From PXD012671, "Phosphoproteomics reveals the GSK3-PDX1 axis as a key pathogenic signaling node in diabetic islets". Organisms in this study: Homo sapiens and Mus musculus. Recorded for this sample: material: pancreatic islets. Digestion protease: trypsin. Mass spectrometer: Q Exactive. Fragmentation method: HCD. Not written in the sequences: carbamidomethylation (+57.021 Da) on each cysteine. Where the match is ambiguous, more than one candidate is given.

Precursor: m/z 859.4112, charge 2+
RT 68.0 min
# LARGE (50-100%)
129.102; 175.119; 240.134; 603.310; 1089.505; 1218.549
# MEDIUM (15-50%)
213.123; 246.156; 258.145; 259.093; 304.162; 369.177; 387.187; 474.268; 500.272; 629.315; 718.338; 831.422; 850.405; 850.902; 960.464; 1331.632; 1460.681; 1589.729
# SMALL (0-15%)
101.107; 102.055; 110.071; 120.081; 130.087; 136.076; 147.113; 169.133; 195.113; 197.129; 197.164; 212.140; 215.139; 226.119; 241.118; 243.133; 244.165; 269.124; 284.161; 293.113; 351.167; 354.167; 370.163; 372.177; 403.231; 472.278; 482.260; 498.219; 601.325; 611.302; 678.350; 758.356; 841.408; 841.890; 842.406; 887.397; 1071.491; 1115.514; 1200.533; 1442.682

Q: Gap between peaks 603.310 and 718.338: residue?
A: Subtraction gives 115.028, which matches the residue mass of aspartate (D) (115.027).

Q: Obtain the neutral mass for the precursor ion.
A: 1716.808 Da; that is (m/z − 1.00728) times 2.

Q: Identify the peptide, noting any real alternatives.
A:
1. KEELEEELDEAVER (0.99)

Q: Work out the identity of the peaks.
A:
| m/z | ion |
|---|---|
| 175.119 | y1 +R |
| 304.162 | y2 +E |
| 403.231 | y3 +V |
| 474.268 | y4 +A |
| 603.310 | y5 +E |
| 718.338 | y6 +D |
| 831.422 | y7 +L |
| 960.464 | y8 +E |
| 1089.505 | y9 +E |
| 1218.549 | y10 +E |
| 1331.632 | y11 +L |
| 1460.681 | y12 +E |
| 1589.729 | y13 +E |
| 258.145 | b2 +KE |
| 387.187 | b3 +E |
| 500.272 | b4 +L |
| 629.315 | b5 +E |
| 758.356 | b6 +E |
| 887.397 | b7 +E |
| 1115.514 | b9 +LD |
| 1071.491 | y9-H2O |
| 1200.533 | y10-H2O |
| 240.134 | b2-H2O |
| 241.118 | b2-NH3 |
| 369.177 | b3-H2O |
| 370.163 | b3-NH3 |
| 482.260 | b4-H2O |
| 611.302 | b5-H2O |
| 101.107 | a1 |
| 472.278 | a4 |
| 850.405 | precursor-H2O++ |
| 850.902 | precursor-NH3++ |
| 215.139 | EL-CO internal |
| 243.133 | EL internal |
| 259.093 | EE internal |
| 354.167 | EEL-H2O internal |
| 372.177 | EEL internal |
| 102.055 | immonium E |

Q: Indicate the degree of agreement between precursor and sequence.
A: Referenced to the computed m/z of 859.4100, the error is +1.4 ppm.

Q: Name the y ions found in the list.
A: y1, y2, y3, y4, y5, y6, y7, y8, y9, y10, y11, y12 and y13.

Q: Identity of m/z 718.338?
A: At m/z 718.338 the ion is y6, which denotes the last 6 residues (DEAVER), charge 1+.

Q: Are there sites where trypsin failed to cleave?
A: After K1; 1 in total.